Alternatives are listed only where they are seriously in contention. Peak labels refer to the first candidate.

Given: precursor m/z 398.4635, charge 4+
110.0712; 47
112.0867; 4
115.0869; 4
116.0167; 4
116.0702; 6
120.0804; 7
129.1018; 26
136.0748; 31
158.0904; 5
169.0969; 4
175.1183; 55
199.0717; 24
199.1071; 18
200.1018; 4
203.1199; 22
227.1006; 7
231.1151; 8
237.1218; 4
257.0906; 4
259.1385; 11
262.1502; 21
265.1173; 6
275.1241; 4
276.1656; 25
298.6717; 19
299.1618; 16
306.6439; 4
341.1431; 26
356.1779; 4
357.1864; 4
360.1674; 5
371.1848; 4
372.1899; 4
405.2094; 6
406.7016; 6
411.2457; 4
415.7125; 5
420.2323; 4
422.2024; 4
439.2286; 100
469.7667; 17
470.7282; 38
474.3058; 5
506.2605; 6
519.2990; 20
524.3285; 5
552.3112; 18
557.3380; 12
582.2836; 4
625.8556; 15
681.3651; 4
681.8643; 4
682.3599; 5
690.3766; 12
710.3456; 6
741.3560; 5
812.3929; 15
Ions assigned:
175.1183 → y1
276.1656 → y2
439.2286 → y3
552.3112 → y4
231.1151 → b2
741.3560 → b6
371.1848 → b6++
812.3929 → b7
406.7016 → b7++
470.7282 → b8++
158.0904 → y1-NH3
259.1385 → y2-NH3
422.2024 → y3-NH3
203.1199 → a2
200.1018 → internal-AQ
237.1218 → internal-YT-CO
265.1173 → internal-YT
275.1241 → internal-HH
110.0712 → imm(H)
112.0867 → imm(R-NH3)
136.0748 → imm(Y)
Best match: MVVHHHAQVIYTR (0.99)
Calculated mass: 1589.8249 Da
Cleavages seen: 8 of 12
Observed mass: 1589.825 Da
Stretches of unproven order: M1-V2, V3-H6

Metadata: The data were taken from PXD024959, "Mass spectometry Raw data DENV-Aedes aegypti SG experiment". The study's record names Aedes aegypti and Dengue virus. The study looks for Aedes aegypti salivary gland proteins that bind dengue virus particles. Sucrose-purified DENV2 virions were incubated with or without salivary gland extract, re-purified on a sucrose gradient and analysed by LC-MS/MS in three biological replicates. Candidate binders were then tested by RNAi in cells and mosquitoes. The proteins were cleaved with trypsin.